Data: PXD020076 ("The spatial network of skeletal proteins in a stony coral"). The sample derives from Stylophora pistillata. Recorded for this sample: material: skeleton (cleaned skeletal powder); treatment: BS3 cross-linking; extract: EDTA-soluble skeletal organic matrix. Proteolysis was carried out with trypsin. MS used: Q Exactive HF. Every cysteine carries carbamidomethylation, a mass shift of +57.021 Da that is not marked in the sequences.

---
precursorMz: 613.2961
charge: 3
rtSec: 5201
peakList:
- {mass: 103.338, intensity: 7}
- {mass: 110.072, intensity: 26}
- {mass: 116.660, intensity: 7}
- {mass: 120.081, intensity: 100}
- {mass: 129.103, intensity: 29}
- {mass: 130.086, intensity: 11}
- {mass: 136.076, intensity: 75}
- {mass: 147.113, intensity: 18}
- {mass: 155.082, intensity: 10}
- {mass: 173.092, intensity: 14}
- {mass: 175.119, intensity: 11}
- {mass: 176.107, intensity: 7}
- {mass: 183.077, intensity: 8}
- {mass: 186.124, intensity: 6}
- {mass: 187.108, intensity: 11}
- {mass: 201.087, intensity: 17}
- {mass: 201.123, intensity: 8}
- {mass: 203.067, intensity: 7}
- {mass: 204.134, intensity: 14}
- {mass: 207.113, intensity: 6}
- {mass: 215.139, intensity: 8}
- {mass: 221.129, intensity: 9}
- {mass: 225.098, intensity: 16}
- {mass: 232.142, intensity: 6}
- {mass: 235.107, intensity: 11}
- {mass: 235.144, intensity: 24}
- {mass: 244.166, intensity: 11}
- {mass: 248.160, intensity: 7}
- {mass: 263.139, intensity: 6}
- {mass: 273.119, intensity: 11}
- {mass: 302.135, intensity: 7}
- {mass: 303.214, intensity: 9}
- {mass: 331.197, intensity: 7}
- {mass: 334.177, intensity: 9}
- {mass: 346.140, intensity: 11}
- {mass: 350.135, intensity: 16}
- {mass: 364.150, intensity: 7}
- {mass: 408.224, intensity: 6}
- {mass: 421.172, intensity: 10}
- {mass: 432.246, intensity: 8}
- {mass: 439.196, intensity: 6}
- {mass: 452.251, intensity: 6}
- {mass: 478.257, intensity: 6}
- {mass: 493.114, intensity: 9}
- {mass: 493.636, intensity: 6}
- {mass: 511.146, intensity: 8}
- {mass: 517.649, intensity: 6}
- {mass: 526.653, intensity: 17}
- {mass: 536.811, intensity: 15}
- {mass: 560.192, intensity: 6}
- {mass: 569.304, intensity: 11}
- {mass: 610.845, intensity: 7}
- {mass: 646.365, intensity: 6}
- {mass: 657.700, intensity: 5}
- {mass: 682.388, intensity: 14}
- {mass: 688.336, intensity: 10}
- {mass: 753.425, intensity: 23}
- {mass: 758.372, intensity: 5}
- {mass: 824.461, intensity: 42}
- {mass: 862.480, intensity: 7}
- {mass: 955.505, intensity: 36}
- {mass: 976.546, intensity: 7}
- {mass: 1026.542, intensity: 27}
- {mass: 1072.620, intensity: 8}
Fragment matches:
147.11	y1
244.17	y2
331.20	y3
432.25	y4
569.30	y5
682.39	y6
753.43	y7
824.46	y8
955.51	y9
478.26	y9^2+
1026.54	y10
688.34	y13^2+
201.09	b2
364.15	b3
129.10	y1-H2O
130.09	y1-NH3
183.08	b2-H2O
346.14	b3-H2O
173.09	a2
187.11	int. VS
203.07	int. SD
207.11	int. AY-CO
235.11	int. AY
235.14	int. YV-CO
263.14	int. YV
302.14	int. VSD
334.18	int. AYV
350.14	int. SDF
421.17	int. SDFA
110.07	immonium H
120.08	immonium F
136.08	immonium Y
Match: EAYVSDFAMAAIHTSPK 99%
PTMs: none
Molecular formula: C82H124N20O26S
Theoretical neutral mass: 1836.8716 Da
Precursor mass error: -2.8 ppm
Bonds covered: 13 of 16
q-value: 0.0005
Taxon: Stylophora pistillata
Stretches of unproven order: E1-A2, S5-F7